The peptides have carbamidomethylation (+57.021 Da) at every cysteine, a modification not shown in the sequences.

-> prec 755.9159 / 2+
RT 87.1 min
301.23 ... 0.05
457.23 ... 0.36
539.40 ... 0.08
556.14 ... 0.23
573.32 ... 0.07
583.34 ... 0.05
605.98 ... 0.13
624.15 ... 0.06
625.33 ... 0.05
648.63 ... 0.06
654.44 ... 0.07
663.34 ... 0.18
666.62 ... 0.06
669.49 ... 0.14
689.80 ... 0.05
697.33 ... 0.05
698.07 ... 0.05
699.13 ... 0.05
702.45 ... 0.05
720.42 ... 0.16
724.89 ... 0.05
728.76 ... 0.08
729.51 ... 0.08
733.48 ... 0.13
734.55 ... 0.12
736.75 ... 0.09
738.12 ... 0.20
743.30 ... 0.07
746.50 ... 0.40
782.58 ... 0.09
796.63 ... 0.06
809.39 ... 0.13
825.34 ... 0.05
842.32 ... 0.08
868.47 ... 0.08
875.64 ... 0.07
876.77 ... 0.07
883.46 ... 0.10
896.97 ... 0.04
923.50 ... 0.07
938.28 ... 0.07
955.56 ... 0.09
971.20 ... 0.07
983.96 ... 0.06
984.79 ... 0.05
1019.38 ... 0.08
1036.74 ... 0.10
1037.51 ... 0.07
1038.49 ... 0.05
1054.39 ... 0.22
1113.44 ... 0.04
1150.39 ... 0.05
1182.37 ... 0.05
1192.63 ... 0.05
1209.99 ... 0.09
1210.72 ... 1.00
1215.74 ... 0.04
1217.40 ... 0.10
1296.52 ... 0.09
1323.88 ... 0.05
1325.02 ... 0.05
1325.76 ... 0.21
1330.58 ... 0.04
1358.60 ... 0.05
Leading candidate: NADPETTLLVYLR[Label:13C(6)]
Chance of being right: 99%
Modified residues: a heavy SILAC label on R13
Precursor error: +2.5 ppm
Share of listed intensity explained: 54%
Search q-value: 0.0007
Precursor neutral mass: 1509.817 Da
Peaks accounted for: {"y10": 1210.72, "parent-H2O++": 746.50, "y3": 457.23, "y4": 556.14, "b10": 1054.39, "y11": 1325.76, "y11++": 663.34, "y5": 669.49, "y10++": 605.98, "b11": 1217.40, "y7": 883.46, "y6": 782.58, "b9": 955.56, "b8": 842.32, "y4-NH3": 539.40, "b9-NH3": 938.28, "b8-NH3": 825.34, "b3": 301.23, "y10-H2O": 1192.63, "b12": 1330.58}

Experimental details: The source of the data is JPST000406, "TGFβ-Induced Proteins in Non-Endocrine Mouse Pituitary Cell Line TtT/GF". The specimen is from Mus musculus. Experimental condition: strain: TtT/GF; material: cultured cells; silac mix: vehicle (light) and SB431542 TGFβ receptor I inhibitor (heavy); fraction: fraction 3. The enzyme used for digestion was trypsin. Which instrument? LTQ Orbitrap. Fragment masses are of low resolution, good to about 0.5 m/z.